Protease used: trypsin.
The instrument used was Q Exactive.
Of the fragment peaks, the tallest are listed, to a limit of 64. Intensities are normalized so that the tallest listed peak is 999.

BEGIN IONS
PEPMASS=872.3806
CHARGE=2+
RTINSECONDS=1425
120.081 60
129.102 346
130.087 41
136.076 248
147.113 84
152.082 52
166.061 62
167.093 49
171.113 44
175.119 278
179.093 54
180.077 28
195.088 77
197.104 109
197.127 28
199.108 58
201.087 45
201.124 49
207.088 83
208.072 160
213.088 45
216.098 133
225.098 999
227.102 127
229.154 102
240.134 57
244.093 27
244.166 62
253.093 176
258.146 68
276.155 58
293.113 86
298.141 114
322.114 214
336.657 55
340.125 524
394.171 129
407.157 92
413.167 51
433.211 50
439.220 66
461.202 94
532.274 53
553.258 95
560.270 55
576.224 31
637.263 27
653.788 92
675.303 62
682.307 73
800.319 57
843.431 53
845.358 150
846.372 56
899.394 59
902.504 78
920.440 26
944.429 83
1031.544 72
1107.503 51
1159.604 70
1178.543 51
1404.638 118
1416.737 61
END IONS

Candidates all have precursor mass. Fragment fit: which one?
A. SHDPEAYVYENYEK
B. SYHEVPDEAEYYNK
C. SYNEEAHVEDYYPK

A; SHDPEAYVYENYEK.

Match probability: 99%
Fragment assignments: b2 (225.098), b3 (340.125), y1-H2O (129.102), imm Y (136.076), b3-H2O (322.114), HD internal (253.093), y6 (845.358), EN-CO internal (216.098), PE internal (227.102), y11 (1404.638), PEA internal (298.141), a2 (197.104), y4 (553.258), PEAY internal (461.202), YEN internal (407.157), YE internal (293.113), y1 (147.113), y7 (944.429), b2-H2O (207.088), y5 (682.307), y2-H2O (258.146), y3 (439.220), b8 (899.394), y2 (276.155), PE-CO internal (199.108), b7 (800.319), PEAYV internal (560.270), y9 (1178.543), DPEA internal (413.167), y8 (1107.503), EA internal (201.087), DP internal (213.088), y1-NH3 (130.087), EN internal (244.093), b6 (637.263)